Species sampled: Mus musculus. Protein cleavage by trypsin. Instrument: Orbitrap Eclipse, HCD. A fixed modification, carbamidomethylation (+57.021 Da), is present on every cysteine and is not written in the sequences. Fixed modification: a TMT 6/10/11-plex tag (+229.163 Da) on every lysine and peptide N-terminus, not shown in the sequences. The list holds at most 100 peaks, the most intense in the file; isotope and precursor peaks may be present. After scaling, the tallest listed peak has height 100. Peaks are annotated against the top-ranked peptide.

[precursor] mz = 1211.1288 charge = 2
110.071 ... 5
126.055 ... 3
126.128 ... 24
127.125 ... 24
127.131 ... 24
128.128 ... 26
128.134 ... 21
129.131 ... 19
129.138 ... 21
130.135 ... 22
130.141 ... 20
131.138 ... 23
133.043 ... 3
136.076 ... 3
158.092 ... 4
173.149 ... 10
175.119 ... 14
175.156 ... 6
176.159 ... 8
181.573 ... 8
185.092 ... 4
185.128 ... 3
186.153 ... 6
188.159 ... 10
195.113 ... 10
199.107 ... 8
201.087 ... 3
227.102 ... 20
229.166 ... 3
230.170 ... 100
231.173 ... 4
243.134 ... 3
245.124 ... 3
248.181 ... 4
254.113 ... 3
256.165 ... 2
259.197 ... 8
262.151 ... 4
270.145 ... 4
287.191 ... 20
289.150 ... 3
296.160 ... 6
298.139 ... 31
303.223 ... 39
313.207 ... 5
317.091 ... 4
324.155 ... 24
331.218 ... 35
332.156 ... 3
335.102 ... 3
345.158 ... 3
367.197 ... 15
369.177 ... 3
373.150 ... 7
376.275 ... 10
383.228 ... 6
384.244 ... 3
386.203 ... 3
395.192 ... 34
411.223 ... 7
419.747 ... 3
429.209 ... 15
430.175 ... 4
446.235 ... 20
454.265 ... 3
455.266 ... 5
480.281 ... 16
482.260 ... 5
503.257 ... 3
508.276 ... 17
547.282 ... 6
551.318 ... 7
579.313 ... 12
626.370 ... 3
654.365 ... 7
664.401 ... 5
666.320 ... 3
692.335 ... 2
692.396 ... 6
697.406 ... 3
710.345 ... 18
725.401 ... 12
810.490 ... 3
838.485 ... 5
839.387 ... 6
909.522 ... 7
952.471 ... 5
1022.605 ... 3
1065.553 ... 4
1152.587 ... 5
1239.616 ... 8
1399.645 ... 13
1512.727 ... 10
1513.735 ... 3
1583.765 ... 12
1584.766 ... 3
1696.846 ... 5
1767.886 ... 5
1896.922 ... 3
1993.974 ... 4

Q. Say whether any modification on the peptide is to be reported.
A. None to report.

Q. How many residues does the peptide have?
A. Residue count: 20.

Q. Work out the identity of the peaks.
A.
y_1 +R: 175.119
y_2 +S: 262.151
y_4 +PS: 446.235
y_5 +T: 547.282
y_6 +Y: 710.345
y_7 +E: 839.387
y_8 +L: 952.471
y_9 +L: 1065.553
y_10 +S: 1152.587
y_11 +S: 1239.616
y_12 +C: 1399.645
y_13 +L: 1512.727
y_14 +A: 1583.765
y_15 +I: 1696.846
y_16 +A: 1767.886
y_17 +E: 1896.922
y_18 +P: 1993.974
b_1 +T: 331.218
b_4 +PPE: 654.365
b_5 +A: 725.401
b_6 +I: 838.485
b_7 +A: 909.522
b_8 +L: 1022.605
y_1-NH3: 158.092
y_2-NH3: 245.124
y_3-NH3: 332.156
y_4-NH3: 429.209
y_6-H2O: 692.335
a_1: 303.223
a_4: 626.370
a_5: 697.406
a_6: 810.490
internal AIA: 256.165
internal PEA: 298.139
internal CSS-H2O: 317.091
internal PPE: 324.155
internal CSS: 335.102
internal ALC: 345.158
internal PPEA: 395.192
internal PEAI: 411.223
internal PEAIA: 482.260
internal PPEAI: 508.276
internal PPEAIA: 579.313
immonium C(cam): 133.043
immonium Y: 136.076
intact tag: 230.170
tag reporter: 126.128
tag reporter: 127.125
tag reporter: 127.131
tag reporter: 128.128
tag reporter: 128.134
tag reporter: 129.131
tag reporter: 129.138
tag reporter: 130.135
tag reporter: 130.141
tag reporter: 131.138
intact tag isotope: 231.173
y_13 isotope: 1513.735
y_14 isotope: 1584.766

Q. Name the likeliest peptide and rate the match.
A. TPPEAIALCSSLLEYTPSSR 99%

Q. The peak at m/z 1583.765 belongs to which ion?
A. For m/z 1583.765, the assignment is y_14: the last 14 residues (ALCSSLLEYTPSSR), charge 1+.

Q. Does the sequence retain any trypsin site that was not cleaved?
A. No, none.